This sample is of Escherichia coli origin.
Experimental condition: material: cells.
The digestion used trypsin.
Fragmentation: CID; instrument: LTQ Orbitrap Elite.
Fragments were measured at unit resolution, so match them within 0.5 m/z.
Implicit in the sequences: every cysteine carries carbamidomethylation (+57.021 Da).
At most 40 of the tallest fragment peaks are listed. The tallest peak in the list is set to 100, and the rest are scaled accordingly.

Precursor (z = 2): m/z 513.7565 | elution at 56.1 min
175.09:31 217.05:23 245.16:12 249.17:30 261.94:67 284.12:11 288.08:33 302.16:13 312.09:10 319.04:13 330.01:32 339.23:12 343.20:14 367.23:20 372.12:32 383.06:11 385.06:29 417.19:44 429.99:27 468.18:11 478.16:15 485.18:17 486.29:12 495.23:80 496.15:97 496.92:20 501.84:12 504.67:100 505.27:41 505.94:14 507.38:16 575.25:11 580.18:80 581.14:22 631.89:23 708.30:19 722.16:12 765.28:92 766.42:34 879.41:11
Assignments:
175.09	y1
261.94	b2
288.08	y2
302.16	b3-NH3
319.04	b3
383.06	y6 2+
417.19	y3
429.99	b4-NH3
504.67	precursor-H2O 2+
580.18	y4
581.14	y4 iso1
708.30	y5
722.16	b6-NH3
765.28	y6
766.42	y6 iso1
879.41	y7
Best match: FNGQYELR
Conf.: confident, 99%
Mass error: +5.3 ppm
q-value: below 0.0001
Species: Escherichia coli